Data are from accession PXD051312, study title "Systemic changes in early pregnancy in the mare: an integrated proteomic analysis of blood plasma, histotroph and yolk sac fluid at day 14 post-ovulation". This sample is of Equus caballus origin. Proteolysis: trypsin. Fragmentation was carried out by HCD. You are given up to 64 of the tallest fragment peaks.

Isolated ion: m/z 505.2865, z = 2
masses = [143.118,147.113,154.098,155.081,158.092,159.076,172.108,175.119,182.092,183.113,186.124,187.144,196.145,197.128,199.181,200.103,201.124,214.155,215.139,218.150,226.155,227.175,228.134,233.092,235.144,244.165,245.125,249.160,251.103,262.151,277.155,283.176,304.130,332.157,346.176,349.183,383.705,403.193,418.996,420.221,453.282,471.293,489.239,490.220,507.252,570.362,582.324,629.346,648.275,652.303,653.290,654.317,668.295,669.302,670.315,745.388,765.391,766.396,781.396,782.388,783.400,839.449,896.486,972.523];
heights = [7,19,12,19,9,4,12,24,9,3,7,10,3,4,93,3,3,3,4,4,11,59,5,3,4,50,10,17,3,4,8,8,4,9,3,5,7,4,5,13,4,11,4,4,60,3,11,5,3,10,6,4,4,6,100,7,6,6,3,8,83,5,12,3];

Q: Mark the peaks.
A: 175.119 is y1 +R | 262.151 is y2 +S | 349.183 is y3 +S | 420.221 is y4 +A | 507.252 is y5 +S | 670.315 is y6 +Y | 783.400 is y7 +I | 896.486 is y8 +L | 227.175 is b2 +LL | 158.092 is y1-17 | 245.125 is y2-17 | 332.157 is y3-17 | 403.193 is y4-17 | 489.239 is y5-18 | 652.303 is y6-18 | 653.290 is y6-17 | 765.391 is y7-18 | 199.181 is a2 | 159.076 is SA internal | 233.092 is YS-18 internal | 249.160 is IY-28 internal | 251.103 is YS internal | 277.155 is IY internal

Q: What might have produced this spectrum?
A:
1. LLIYSASSR (0.99)

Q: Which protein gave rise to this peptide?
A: Ig-like domain-containing protein (F6PI70), residues 48 to 56; the same sequence is also encoded elsewhere (other genes: 1).

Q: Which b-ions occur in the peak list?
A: b2.

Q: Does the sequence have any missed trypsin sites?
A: None present.